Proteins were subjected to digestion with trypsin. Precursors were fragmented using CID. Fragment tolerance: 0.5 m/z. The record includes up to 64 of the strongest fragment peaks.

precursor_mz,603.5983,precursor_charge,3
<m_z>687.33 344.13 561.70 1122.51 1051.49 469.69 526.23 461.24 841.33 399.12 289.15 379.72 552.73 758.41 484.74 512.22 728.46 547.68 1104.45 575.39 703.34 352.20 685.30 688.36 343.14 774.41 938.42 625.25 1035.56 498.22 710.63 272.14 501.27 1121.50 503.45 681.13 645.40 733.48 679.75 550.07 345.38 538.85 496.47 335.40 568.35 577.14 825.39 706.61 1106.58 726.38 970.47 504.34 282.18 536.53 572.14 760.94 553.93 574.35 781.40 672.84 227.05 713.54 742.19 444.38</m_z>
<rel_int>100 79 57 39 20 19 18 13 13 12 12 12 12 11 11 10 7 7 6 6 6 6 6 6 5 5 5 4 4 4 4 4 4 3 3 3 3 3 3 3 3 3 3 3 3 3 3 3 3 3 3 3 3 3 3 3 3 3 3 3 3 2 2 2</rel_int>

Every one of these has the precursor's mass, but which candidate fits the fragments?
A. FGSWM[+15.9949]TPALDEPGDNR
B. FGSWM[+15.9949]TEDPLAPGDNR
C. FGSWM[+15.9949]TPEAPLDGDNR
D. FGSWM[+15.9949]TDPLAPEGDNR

FGSWM[+15.9949]TDPLAPEGDNR (D).

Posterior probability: 98%
Matched peaks: 272.14 y2-NH3, 289.15 y2, 344.13 y6++, 379.72 y7++, 461.24 y4, 469.69 b8++, 484.74 y9++, 526.23 b9++, 552.73 b10-H2O++, 561.70 b10++, 625.25 b5, 687.33 y6, 688.36 y6 M+1, 703.34 b13++, 726.38 b6, 758.41 y7, 760.94 b14++, 841.33 b7, 938.42 b8, 1051.49 b9, 1122.51 b10